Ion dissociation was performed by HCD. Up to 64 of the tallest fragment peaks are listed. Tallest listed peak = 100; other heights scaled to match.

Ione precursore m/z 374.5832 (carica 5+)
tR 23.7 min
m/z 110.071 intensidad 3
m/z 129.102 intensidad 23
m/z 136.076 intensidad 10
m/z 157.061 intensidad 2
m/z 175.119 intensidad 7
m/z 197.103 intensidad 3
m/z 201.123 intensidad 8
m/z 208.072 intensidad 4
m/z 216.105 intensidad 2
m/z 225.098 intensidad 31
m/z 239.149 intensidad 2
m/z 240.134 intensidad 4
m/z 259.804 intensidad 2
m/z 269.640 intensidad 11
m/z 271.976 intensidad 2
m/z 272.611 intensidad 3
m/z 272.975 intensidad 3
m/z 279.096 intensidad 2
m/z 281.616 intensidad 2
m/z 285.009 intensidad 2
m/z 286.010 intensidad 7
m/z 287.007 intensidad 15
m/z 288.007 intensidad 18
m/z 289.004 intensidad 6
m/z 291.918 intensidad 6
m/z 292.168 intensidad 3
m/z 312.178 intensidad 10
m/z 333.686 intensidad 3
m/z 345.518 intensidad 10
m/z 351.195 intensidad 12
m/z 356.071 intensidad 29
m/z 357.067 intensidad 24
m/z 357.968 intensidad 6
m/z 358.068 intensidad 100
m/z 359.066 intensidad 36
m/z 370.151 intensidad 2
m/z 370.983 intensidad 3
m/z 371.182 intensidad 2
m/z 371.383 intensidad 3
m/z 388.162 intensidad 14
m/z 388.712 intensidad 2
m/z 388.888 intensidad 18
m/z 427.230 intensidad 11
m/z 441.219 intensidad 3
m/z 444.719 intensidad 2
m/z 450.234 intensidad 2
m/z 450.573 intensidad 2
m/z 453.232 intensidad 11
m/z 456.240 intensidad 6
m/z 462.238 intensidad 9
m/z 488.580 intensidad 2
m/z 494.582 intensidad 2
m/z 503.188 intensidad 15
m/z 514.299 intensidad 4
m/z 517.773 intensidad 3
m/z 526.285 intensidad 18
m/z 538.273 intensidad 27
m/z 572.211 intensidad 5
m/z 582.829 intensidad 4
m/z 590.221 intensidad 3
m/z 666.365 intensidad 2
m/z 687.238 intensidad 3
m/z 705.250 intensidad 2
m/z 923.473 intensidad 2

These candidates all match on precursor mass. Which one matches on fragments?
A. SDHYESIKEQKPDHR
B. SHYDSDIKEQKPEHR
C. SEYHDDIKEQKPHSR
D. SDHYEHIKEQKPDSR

B, i.e. SHYDSDIKEQKPEHR. Matches among the b and y ions: 4 for A, 21 for B, 1 for C and 3 for D.

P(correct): 0.99
Matched peaks:
* 175.119 = y1
* 312.178 = y2
* 441.219 = y3
* 538.273 = y4
* 269.640 = y4^2
* 666.365 = y5
* 333.686 = y5^2
* 923.473 = y7
* 462.238 = y7^2
* 526.285 = y8^2
* 351.195 = y8^3
* 582.829 = y9^2
* 388.888 = y9^3
* 427.230 = y10^3
* 456.240 = y11^3
* 494.582 = y12^3
* 225.098 = b2
* 388.162 = b3
* 503.188 = b4
* 590.221 = b5
* 705.250 = b6
* 388.712 = y6-H2O^2
* 453.232 = y7-H2O^2
* 517.773 = y8-NH3^2
* 370.151 = b3-H2O
* 572.211 = b5-H2O
* 687.238 = b6-H2O
* 197.103 = a2
* 370.983 = precursor-H2O^5
* 371.182 = precursor-NH3^5
* 279.096 = internal-YD
* 514.299 = internal-KEQK
* 110.071 = Imm-H
* 136.076 = Imm-Y
* 371.383 = precursor-NH3^5 M+1